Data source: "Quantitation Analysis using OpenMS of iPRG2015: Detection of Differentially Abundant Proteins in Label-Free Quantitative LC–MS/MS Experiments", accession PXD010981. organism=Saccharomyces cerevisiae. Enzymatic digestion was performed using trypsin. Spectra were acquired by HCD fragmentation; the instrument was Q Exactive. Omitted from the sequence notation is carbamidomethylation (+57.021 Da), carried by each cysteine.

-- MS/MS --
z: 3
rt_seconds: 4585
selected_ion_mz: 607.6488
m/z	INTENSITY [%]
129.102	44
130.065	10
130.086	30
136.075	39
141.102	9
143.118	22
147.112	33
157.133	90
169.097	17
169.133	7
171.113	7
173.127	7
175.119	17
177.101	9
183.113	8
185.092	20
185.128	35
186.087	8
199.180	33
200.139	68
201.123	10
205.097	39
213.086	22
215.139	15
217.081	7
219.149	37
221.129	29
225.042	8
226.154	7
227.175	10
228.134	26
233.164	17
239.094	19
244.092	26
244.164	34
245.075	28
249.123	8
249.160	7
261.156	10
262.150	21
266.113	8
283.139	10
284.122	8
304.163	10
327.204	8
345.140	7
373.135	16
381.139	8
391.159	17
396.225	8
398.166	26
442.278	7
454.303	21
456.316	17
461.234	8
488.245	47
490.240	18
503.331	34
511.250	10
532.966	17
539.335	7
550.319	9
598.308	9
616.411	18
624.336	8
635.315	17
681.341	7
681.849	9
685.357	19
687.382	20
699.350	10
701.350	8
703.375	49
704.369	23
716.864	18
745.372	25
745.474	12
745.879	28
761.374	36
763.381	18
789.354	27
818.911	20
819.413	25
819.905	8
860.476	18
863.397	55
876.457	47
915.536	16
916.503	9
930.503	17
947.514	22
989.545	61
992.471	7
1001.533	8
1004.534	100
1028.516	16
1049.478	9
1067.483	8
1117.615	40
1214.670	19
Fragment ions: 147.112 (y1 +K); 503.331 (y4 +SIR); 616.411 (y5 +I); 860.476 (y7 +DE); 947.514 (y8 +S); 1004.534 (y9 +G); 1117.615 (y10 +L); 681.341 (y12²⁺ +DE); 716.864 (y13²⁺ +A); 745.372 (y14²⁺ +G); 818.911 (y15²⁺ +F); 185.128 (b2 +AL); 129.102 (y1-H2O); 130.086 (y1-NH3); 200.139 (y3-NH3²⁺); 157.133 (a2); 244.092 (int GAD); 373.135 (int GADE); 391.159 (int FGAD); 745.879 (y14²⁺ M+1); 819.413 (y15²⁺ M+1)
Likeliest peptide: ALFGADELGSDEISIRK
Match probability: 99%
Not ruled out: none
Calculated mass: 1819.9316 Da
Precursor error: -3.9 ppm
Explained intensity: 34%
Bond coverage: 11 of 16
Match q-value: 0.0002
From protein: Inositol hexakisphosphate and diphosphoinositol-pentakisphosphate kinase (VIP1, Q06685)
Species: Saccharomyces cerevisiae